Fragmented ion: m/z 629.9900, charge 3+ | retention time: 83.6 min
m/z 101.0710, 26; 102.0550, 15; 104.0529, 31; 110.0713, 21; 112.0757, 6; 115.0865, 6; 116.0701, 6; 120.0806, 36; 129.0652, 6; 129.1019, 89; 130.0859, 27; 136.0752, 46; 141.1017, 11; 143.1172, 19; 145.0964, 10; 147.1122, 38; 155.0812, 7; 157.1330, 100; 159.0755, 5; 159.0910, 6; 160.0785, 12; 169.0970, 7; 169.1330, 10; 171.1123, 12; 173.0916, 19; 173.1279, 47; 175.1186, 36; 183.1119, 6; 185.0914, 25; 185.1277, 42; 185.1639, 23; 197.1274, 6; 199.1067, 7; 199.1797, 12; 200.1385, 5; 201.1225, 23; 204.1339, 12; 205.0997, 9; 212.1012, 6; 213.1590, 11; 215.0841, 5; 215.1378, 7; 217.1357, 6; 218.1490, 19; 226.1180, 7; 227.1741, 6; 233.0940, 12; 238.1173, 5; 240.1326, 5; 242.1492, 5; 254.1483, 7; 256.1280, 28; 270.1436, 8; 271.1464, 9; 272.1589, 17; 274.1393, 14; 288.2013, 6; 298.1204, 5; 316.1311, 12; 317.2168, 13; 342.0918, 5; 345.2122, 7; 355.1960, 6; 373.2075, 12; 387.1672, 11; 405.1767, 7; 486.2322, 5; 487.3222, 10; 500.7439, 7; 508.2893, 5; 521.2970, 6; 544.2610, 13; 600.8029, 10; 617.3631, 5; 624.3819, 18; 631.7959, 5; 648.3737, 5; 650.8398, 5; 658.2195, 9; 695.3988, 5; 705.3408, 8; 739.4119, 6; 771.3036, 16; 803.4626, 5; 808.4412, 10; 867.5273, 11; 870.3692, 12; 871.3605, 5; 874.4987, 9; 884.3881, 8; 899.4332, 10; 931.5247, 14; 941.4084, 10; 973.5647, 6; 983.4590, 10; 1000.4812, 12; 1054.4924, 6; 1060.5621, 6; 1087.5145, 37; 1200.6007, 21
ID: ALMTTAVISTC[Carbamidomethyl]DHGIVAK [fairly high]
Elemental formula: C80H138N22O26S2; Calculated monoisotopic mass: 1886.9594 Da; Error: -5.9 ppm; Cleavages seen: 11 of 17; Source protein: H/ACA ribonucleoprotein complex subunit DKC1 (DKC1, O60832); Position in protein: 348-365; Protein's organism: Homo sapiens
Assignments:
mz,ion
104.0529,immonium M
110.0713,immonium H
129.1019,y1-H2O
130.0859,y1-NH3
147.1122,y1
157.1330,a2
185.1277,b2
200.1385,y2-H2O
201.1225,y2-NH3
218.1490,y2
254.1483,int. TAV-H2O
256.1280,int. TTA-H2O
272.1589,int. TAV
274.1393,int. TTA
317.2168,y3
373.2075,int. TTAV
405.1767,int. MTTA
487.3222,y5
500.7439,y9++
544.2610,y10++
600.8029,y11++
624.3819,y6
739.4119,y7
899.4332,y8
983.4590,y9-NH3
1000.4812,y9
1087.5145,y10
1200.6007,y11

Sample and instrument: Sample organism: Homo sapiens. The sample: material: peripheral blood mononuclear cells; treatment: inflammatory stimulation plus dexamethasone; extract: nuclear proteins; method: Q Exactive LC-MS/MS. Fragmentation method: HCD.